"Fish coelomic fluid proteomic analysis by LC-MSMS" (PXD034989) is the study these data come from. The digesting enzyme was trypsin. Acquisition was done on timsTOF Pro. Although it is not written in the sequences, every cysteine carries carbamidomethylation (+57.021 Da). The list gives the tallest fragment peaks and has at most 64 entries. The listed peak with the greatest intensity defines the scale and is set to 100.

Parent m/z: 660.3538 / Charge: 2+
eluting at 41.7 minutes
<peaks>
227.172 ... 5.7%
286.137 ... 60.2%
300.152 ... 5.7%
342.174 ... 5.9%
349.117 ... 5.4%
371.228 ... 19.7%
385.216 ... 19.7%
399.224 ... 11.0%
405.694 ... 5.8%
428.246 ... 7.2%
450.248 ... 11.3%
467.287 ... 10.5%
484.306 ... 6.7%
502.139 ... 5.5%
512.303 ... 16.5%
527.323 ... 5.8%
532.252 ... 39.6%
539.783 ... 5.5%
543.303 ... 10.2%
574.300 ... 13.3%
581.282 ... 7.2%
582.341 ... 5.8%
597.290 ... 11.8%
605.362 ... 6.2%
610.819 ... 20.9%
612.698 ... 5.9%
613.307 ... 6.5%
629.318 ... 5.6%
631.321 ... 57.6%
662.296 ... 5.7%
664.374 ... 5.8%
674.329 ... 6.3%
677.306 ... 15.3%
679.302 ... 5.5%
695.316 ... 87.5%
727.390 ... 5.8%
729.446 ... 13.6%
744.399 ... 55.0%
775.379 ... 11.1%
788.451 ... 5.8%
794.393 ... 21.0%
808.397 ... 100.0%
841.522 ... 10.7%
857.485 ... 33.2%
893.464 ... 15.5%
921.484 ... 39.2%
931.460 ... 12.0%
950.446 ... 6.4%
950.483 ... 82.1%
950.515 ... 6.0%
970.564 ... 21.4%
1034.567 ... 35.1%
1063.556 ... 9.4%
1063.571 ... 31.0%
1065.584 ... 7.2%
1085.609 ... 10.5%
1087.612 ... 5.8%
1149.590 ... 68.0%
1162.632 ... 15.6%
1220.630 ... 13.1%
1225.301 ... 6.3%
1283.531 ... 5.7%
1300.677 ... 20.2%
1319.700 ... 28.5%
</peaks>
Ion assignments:
  286.137 b3
  300.152 ADL internal
  371.228 a4
  385.216 y3
  399.224 b4
  512.303 b5
  532.252 y4
  610.819 y10^2+
  631.321 y5-CH4SO
  677.306 y5-H2O
  695.316 y5
  744.399 y6-CH4SO
  788.451 b7
  808.397 y6
  857.485 y7-CH4SO
  921.484 y7
  970.564 y8-CH4SO
  1034.567 y8
  1149.590 y9
  1220.630 y10
  1319.700 precursor
Top candidate: VADLLLYM(ox)HTK
Posterior probability: 0.99
Other possibilities: none close
Chemical formula: C60H98N14O17S | Intensity explained: 62% | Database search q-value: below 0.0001 | From protein: Glyceraldehyde-3-phosphate dehydrogenase (gapdhs, A0A8C9ZT13) | Position in protein: 384-394 | Measured neutral mass: 1318.693 Da | Order not fixed by the main ion series: H9-K11